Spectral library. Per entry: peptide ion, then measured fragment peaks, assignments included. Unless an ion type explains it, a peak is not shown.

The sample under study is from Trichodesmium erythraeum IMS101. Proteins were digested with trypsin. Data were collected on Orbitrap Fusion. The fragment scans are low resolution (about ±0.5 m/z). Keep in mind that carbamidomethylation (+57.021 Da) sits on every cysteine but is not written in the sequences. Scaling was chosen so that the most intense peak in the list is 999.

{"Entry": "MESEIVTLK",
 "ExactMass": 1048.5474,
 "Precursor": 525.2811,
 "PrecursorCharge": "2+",
 "peaks": [[147.1,246,"y1+"],[233.1,746,"a2+"],[243.1,107,"y2-NH3+ or b2-H2O+"],[260.2,151,"y2+"],[261.1,347,"b2+"],[330.2,310,"b3-H2O+"],[361.2,422,"y3+"],[459.2,120,"b4-H2O+"],[460.3,340,"y4+"],[573.3,249,"y5+"],[574.4,104,"y5+ 13C"],[684.4,115,"y6-H2O+"],[689.4,128,"b6+"],[702.4,140,"y6+"],[789.4,999,"y7+"],[918.4,440,"y8+"],[919.5,136,"y8+ 13C"]]}
Probability correct: 99%